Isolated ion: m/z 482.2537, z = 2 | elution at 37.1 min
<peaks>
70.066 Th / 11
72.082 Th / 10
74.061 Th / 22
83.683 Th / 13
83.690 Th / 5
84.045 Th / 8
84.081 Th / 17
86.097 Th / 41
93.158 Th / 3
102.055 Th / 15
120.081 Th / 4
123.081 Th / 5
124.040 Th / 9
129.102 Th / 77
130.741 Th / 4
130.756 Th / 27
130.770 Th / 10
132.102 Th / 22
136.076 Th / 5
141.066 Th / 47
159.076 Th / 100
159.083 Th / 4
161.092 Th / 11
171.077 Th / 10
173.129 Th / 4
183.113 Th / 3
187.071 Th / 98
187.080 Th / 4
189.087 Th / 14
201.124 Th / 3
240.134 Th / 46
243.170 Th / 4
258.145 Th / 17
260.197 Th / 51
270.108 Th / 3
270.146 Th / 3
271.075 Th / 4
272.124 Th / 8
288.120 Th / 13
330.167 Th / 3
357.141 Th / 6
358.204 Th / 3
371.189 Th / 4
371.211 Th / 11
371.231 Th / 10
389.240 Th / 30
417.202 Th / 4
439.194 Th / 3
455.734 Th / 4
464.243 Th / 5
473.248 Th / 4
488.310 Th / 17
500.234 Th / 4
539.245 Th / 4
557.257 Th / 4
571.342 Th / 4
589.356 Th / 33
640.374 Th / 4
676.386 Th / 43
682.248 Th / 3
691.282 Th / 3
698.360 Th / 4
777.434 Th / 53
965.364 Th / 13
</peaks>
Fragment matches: y1 (132.102), y2 (260.197), y3 (389.240), y4 (488.310), y5 (589.356), y6 (676.386), y7 (777.434), b2 (187.071), b3 (288.120), y2-17 (243.170), y3-18 (371.231), y5-18 (571.342), b3-18 (270.108), b4-18 (357.141), b6-18 (557.257), a2 (159.076), precursor-18^2 (473.248), internal TS-28 (161.092), internal TS-18 (171.077), internal TV-28 (173.129), internal TV-18 (183.113), internal TS (189.087), internal TV (201.124), internal EK-18 (240.134), internal EK (258.145), internal TVE (330.167), immonium V (72.082), immonium T (74.061), immonium E-18 (84.045), immonium K-17 (84.081), immonium L/I (86.097), immonium E (102.055)
Proposed peptide: GETSTVEKL - 0.98
Modified residues: none
Theoretical neutral mass: 962.4920 Da
Matched intensity: 70%
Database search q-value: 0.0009
Species: Homo sapiens
Neutral mass: 962.493 Da
Residues the ladder does not order: G1-E2

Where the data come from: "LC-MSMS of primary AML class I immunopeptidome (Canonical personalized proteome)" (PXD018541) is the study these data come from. This one is from Homo sapiens. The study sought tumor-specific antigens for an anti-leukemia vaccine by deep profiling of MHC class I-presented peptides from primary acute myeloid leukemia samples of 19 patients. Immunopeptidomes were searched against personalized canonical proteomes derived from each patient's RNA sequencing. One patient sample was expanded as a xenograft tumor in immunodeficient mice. Sample conditions: material: leukemic blasts; clinical group: acute myeloid leukemia; extract: MHC class I peptides. The peptides were measured without protease digestion. The instrument in this experiment was Q Exactive HF.